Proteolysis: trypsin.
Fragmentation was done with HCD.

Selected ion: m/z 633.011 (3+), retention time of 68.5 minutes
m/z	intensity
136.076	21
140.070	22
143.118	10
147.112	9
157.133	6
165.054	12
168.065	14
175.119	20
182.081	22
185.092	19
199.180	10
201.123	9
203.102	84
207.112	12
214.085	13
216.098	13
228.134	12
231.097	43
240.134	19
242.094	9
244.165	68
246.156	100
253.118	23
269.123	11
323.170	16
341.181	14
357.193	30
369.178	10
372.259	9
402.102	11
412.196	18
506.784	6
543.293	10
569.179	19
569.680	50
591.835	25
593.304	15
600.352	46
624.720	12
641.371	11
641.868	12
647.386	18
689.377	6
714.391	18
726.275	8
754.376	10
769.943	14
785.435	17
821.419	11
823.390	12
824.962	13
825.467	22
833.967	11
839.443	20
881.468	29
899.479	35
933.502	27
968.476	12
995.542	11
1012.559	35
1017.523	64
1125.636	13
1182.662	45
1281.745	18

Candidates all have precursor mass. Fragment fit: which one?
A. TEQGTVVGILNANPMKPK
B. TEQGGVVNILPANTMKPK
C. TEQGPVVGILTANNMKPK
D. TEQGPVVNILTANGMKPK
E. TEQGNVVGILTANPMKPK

Answer: A, TEQGTVVGILNANPMKPK. b and y ions matched in the spectrum: 17 for A, 6 for B, 7 for C, 6 for D and 9 for E.

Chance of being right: 0.99
Explained peaks: 147.112 [y1] | 201.123 [internal TV] | 203.102 [a2] | 228.134 [internal LN] | 231.097 [b2] | 244.165 [y2] | 357.193 [internal PMK] | 372.259 [y3] | 506.784 [y9++] | 591.835 [y11++] | 600.352 [y5] | 641.371 [y12++] | 641.868 [y12++ iso1] | 714.391 [y6] | 754.376 [b8-H2O] | 769.943 [y15++] | 785.435 [y7] | 824.962 [y16-H2O++] | 825.467 [y16-H2O++ iso1] | 833.967 [y16++] | 899.479 [y8] | 995.542 [y9-NH3] | 1012.559 [y9] | 1125.636 [y10] | 1182.662 [y11] | 1281.745 [y12]